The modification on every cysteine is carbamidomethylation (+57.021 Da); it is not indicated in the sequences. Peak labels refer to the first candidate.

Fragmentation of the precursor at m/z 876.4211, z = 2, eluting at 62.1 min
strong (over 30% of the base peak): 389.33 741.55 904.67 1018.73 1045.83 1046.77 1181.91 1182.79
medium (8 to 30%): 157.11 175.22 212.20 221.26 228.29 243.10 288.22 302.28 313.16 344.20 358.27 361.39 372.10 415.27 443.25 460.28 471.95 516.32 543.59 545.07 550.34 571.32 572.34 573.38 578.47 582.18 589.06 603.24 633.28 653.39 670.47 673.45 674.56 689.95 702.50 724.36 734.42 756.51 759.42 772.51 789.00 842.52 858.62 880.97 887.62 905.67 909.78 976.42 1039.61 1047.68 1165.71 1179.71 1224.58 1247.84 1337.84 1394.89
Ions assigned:
m/z 389.33: y4
m/z 460.28: y5
m/z 573.38: y6
m/z 741.55: y8
m/z 904.67: y9
m/z 1018.73: y10
m/z 1181.91: y11
m/z 1337.84: y13
m/z 1394.89: y14
m/z 358.27: b5
m/z 415.27: b6
m/z 571.32: b8
m/z 734.42: b9
m/z 1179.71: b13
m/z 443.25: y5-17
m/z 887.62: y9-17
m/z 905.67: y9 13C
m/z 1182.79: y11 13C
Match: GAN(deam)GGGGVYNYPALAGNAK (likely)
Observed mass: 1750.828 Da

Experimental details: Proteolytic enzyme: trypsin. Spectra were acquired by HCD fragmentation. Fragment m/z values are accurate only to about 0.5.